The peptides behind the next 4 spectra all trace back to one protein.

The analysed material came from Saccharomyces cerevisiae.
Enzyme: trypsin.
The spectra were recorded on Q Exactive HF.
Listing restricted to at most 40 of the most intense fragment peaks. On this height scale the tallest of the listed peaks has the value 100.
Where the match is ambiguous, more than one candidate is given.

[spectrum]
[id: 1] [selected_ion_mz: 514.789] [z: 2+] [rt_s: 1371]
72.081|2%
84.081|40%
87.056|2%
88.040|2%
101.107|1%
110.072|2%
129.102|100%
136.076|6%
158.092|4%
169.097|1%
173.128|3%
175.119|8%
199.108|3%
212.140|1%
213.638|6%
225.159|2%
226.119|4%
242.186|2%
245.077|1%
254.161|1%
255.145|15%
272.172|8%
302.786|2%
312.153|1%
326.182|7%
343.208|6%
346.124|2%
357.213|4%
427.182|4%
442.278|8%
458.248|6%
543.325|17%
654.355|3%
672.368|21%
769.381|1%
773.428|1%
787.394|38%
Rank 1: LKDETVAPR
Est. probability: 99%
Peaks accounted for: 84.081 -> K-NH3 immonium | 787.394 -> y7 | 672.368 -> y6 | 543.325 -> y5 | 255.145 -> y2-NH3 | 272.172 -> y2 | 175.119 -> y1 | 442.278 -> y4 | 326.182 -> y3-NH3 | 458.248 -> y8^2 | 343.208 -> y3 | 357.213 -> b3 | 158.092 -> y1-NH3 | 654.355 -> y6-H2O | 72.081 -> V immonium | 225.159 -> b2-NH3 | 242.186 -> b2 | 88.040 -> D immonium | 346.124 -> int DET | 254.161 -> y2-H2O | 769.381 -> y7-H2O | 245.077 -> int DE | 169.097 -> int AP | 101.107 -> K immonium

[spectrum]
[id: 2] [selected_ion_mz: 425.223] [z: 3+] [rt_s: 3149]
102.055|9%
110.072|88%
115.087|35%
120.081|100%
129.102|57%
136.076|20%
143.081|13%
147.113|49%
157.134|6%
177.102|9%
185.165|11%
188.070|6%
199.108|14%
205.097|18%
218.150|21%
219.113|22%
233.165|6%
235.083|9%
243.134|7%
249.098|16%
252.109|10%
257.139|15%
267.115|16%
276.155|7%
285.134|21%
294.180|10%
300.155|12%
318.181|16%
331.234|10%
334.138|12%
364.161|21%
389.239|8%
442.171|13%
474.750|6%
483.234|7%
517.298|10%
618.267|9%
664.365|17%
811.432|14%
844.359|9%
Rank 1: VPEHFFGELAK
Est. probability: 99%
Peaks accounted for: 120.081 -> F immonium | 110.072 -> H immonium | 129.102 -> y1-H2O | 147.113 -> y1 | 364.161 -> int PEH | 285.134 -> int HF | 218.150 -> y2 | 205.097 -> int FG | 664.365 -> y6 | 257.139 -> int HF-CO | 811.432 -> y7 | 300.155 -> int GEL | 334.138 -> int FGE | 331.234 -> y3 | 517.298 -> y5 | 177.102 -> int FG-CO | 102.055 -> E immonium | 243.134 -> int EL | 474.750 -> y8^2

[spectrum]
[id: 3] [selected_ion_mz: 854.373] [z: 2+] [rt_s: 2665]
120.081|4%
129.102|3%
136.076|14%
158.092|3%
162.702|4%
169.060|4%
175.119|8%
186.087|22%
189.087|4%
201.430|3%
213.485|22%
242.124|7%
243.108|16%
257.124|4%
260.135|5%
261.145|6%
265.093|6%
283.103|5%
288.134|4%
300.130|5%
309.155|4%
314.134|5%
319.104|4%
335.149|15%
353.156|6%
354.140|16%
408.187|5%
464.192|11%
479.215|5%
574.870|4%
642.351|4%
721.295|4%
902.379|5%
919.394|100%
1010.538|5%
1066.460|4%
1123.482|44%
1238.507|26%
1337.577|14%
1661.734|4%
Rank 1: ANGQVDGFPTQEEC(+57.02)R
Est. probability: 99%
Peaks accounted for: 919.394 -> y7 | 1123.482 -> y9 | 1238.507 -> y10 | 186.087 -> b2 | 354.140 -> b4-NH3 | 243.108 -> b3 | 335.149 -> y2 | 1337.577 -> y11 | 464.192 -> y3 | 175.119 -> y1 | 353.156 -> b4-H2O | 300.130 -> int NGQ | 120.081 -> F immonium | 1066.460 -> y8 | 721.295 -> y5 | 169.060 -> b2-NH3 | 158.092 -> a2

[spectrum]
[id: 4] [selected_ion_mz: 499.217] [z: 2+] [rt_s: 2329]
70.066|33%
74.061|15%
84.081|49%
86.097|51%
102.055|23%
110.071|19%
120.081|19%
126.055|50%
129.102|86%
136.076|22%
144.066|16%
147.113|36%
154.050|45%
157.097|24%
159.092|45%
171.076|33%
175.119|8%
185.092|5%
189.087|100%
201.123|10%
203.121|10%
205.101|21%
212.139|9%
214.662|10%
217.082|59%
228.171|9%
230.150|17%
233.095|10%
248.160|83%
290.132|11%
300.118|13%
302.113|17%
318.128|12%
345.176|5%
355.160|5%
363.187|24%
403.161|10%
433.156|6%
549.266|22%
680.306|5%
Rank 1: SETMWDTK
Est. probability: 99%
Peaks accounted for: 189.087 -> a2 | 129.102 -> y1-H2O | 248.160 -> y2 | 217.082 -> b2 | 84.081 -> K-NH3 immonium | 159.092 -> W immonium | 147.113 -> y1 | 363.187 -> y3 | 102.055 -> E immonium | 549.266 -> y4 | 205.101 -> int TM-CO | 302.113 -> int WD | 230.150 -> y2-H2O | 74.061 -> T immonium | 300.118 -> b3-H2O | 318.128 -> b3 | 290.132 -> a3 | 233.095 -> int TM | 403.161 -> int WDT | 433.156 -> int MWD | 680.306 -> y5 | 345.176 -> y3-H2O

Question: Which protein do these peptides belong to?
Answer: Elongation factor 3A (YEF3, P16521).

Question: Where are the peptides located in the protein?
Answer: VPEHFFGELAK (46-56), SETMWDTK (176-183), LKDETVAPR (349-357), ANGQVDGFPTQEECR (477-491).

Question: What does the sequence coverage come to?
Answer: 4% coverage, from 43 of 1044 residues.